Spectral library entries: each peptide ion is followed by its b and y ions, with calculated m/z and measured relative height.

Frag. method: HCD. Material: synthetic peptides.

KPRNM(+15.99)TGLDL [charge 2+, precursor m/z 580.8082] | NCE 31
1032.514 27 y(9)+ | 1029.515 10 b(9)+ | 935.461 5 y(8)+ | 914.488 19 b(8)+ | 801.404 14 b(7)+
744.382 3 b(6)+ | 643.334 4 b(5)+ | 518.282 2 y(5)+ | 516.761 3 y(9)++ | 515.261 100 b(9)++
496.299 3 b(4)+ | 457.747 38 b(8)++ | 417.234 4 y(4)+ | 401.205 26 b(7)++ | 382.256 2 b(3)+
372.695 4 b(6)++ | 360.213 3 y(3)+ | 247.129 35 y(2)+ | 226.155 4 b(2)+ | 132.102 11 y(1)+

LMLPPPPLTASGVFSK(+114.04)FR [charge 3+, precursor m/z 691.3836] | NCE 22
954.516 1 y(7)+ | 914.509 10 y(16)++ | 857.967 100 y(15)++ | 809.441 17 y(14)++ | 798.426 5 y(5)+
760.915 4 y(13)++ | 651.357 2 y(4)+ | 399.716 2 y(5)++ | 358.216 12 b(3)+ | 245.132 26 b(2)+

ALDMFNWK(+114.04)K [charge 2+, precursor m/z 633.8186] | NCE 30
1120.524 4 b(8)+ | 1082.509 100 y(7)+ | 967.482 40 y(6)+ | 836.441 69 y(5)+ | 692.307 3 b(6)+
689.373 40 y(4)+ | 598.300 3 y(8)++ | 575.330 25 y(3)+ | 541.758 5 y(7)++ | 484.245 4 y(6)++
431.196 6 b(4)+ | 418.724 3 y(5)++ | 389.251 34 y(2)+ | 300.155 74 b(3)+ | 185.128 41 b(2)+
147.113 37 y(1)+

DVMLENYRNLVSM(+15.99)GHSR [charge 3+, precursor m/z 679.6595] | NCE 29
1347.673 1 b(11)+ | 1248.604 4 b(10)+ | 1135.520 7 b(9)+ | 1021.477 1 b(8)+ | 1016.494 2 y(9)+
961.472 2 y(16)++ | 911.938 100 y(15)++ | 902.451 2 y(8)+ | 846.418 82 y(14)++ | 791.374 3 b(13)++
789.876 78 y(13)++ | 789.367 10 y(7)+ | 725.354 34 y(12)++ | 690.299 28 y(6)+ | 674.340 5 b(11)++
668.333 9 y(11)++ | 624.806 4 b(10)++ | 603.267 5 y(5)+ | 588.270 1 b(5)+ | 586.801 5 y(10)++
568.264 4 b(9)++ | 459.227 6 b(4)+ | 456.231 7 y(4)+ | 399.210 2 y(3)+ | 395.187 2 y(7)++
346.143 28 b(3)+ | 345.653 6 y(6)++ | 302.137 1 y(5)++ | 262.151 2 y(2)+ | 215.103 50 b(2)+
175.119 6 y(1)+

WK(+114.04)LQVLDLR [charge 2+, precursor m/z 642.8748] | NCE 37
1098.663 18 y(8)+ | 997.547 2 b(7)+ | 856.525 100 y(7)+ | 743.441 30 y(6)+ | 615.382 17 y(5)+
542.309 9 b(3)+ | 516.314 10 y(4)+ | 429.224 7 b(2)+ | 403.230 7 y(3)+ | 288.203 84 y(2)+
175.119 13 y(1)+

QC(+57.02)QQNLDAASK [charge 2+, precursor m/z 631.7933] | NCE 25
1134.521 8 y(10)+ | 1116.474 2 b(10)+ | 1029.442 4 b(9)+ | 974.490 56 y(9)+ | 887.368 7 b(7)+
846.432 63 y(8)+ | 772.341 5 b(6)+ | 718.373 100 y(7)+ | 659.257 3 b(5)+ | 604.330 58 y(6)+
567.764 29 y(10)++ | 545.214 6 b(4)+ | 491.246 88 y(5)+ | 487.749 28 y(9)++ | 423.719 4 y(8)++
417.155 33 b(3)+ | 376.219 61 y(4)+ | 305.182 52 y(3)+ | 289.096 51 b(2)+ | 234.145 81 y(2)+
147.113 20 y(1)+

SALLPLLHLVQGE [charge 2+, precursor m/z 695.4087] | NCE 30
1231.741 1 y(11)+ | 1185.735 3 b(11)+ | 1118.657 7 y(10)+ | 1057.677 8 b(10)+ | 1005.573 78 y(9)+
958.608 5 b(9)+ | 908.520 3 y(8)+ | 845.524 2 b(8)+ | 795.436 4 y(7)+ | 682.352 9 y(6)+
595.381 1 b(6)+ | 559.832 3 y(10)++ | 545.293 1 y(5)+ | 503.290 10 y(9)++ | 482.297 2 b(5)+
385.245 11 b(4)+ | 333.140 7 y(3)+ | 272.160 100 b(3)+ | 205.082 10 y(2)+ | 159.076 14 b(2)+
148.060 4 y(1)+

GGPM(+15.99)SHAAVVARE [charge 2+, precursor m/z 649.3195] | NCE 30
1086.536 7 y(10)+ | 994.477 5 b(11)+ | 939.501 40 y(9)+ | 923.440 10 b(10)+ | 852.469 52 y(8)+
824.372 17 b(9)+ | 725.304 10 b(8)+ | 715.410 81 y(7)+ | 654.266 21 b(7)+ | 644.373 59 y(6)+
620.809 22 y(12)++ | 592.298 100 y(11)++ | 583.229 18 b(6)+ | 575.793 21 b(12)++ | 573.336 22 y(5)+
474.267 33 y(4)+ | 470.254 8 y(9)++ | 446.170 8 b(5)+ | 426.738 13 y(8)++ | 412.690 3 b(9)++
375.199 23 y(3)+ | 359.138 13 b(4)+ | 304.162 7 y(2)+ | 212.103 16 b(3)+

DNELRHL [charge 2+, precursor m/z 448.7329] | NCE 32
781.432 4 y(6)+ | 765.364 20 b(6)+ | 667.389 91 y(5)+ | 628.305 43 b(5)+ | 538.346 100 y(4)+
425.262 62 y(3)+ | 391.219 30 y(6)++ | 383.186 13 b(6)++ | 359.120 15 b(3)+ | 334.198 9 y(5)++
269.677 5 y(4)++ | 269.161 35 y(2)+ | 230.077 55 b(2)+ | 132.102 31 y(1)+

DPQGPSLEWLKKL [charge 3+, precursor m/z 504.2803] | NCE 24
824.378 3 b(8)+ | 816.498 2 y(6)+ | 698.403 2 y(12)++ | 695.336 2 b(7)+ | 690.370 2 b(12)++
687.455 4 y(5)+ | 649.877 27 y(11)++ | 585.848 100 y(10)++ | 582.252 2 b(6)+ | 557.337 25 y(9)++
508.811 1 y(8)++ | 501.376 2 y(4)+ | 465.295 3 y(7)++ | 408.753 3 y(6)++ | 398.167 6 b(4)+
388.292 3 y(3)+ | 344.231 7 y(5)++ | 341.146 9 b(3)+ | 260.197 3 y(2)+ | 213.087 10 b(2)+
132.102 3 y(1)+

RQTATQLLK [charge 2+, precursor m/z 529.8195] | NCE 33
912.526 37 b(8)+ | 902.531 3 y(8)+ | 799.442 89 b(7)+ | 774.472 2 y(7)+ | 686.358 100 b(6)+
602.387 2 y(5)+ | 558.299 16 b(5)+ | 501.340 1 y(4)+ | 457.252 15 b(4)+ | 400.225 7 b(7)++
386.215 3 b(3)+ | 373.281 6 y(3)+ | 343.683 7 b(6)++ | 285.167 2 b(2)+ | 279.653 4 b(5)++
260.197 31 y(2)+ | 147.113 48 y(1)+

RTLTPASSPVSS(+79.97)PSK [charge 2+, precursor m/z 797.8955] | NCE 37
1097.595 13 b(11)+ | 1010.563 100 b(10)+ | 911.495 8 b(9)+ | 814.442 54 b(8)+ | 781.349 6 y(7)+
727.410 17 b(7)+ | 640.378 11 b(6)+ | 585.228 4 y(5)+ | 498.196 3 y(4)+ | 472.288 26 b(4)+
456.251 3 b(9)++ | 371.240 5 b(3)+ | 364.208 2 b(7)++ | 331.198 55 y(3)+ | 258.156 3 b(2)+
234.145 22 y(2)+ | 147.113 17 y(1)+

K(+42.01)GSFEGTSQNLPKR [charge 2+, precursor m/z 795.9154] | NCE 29
1420.718 14 y(13)+ | 1363.696 21 y(12)+ | 1276.664 37 y(11)+ | 1191.564 15 b(11)+ | 1129.596 64 y(10)+
1078.480 7 b(10)+ | 1000.553 100 y(9)+ | 943.532 16 y(8)+ | 842.484 37 y(7)+ | 755.452 8 y(6)+
710.863 13 y(13)++ | 682.352 15 y(12)++ | 638.836 4 y(11)++ | 627.394 19 y(5)+ | 591.277 15 b(5)+
513.351 15 y(4)+ | 400.267 91 y(3)+ | 315.166 44 b(3)+ | 228.134 40 b(2)+ | 175.119 24 y(1)+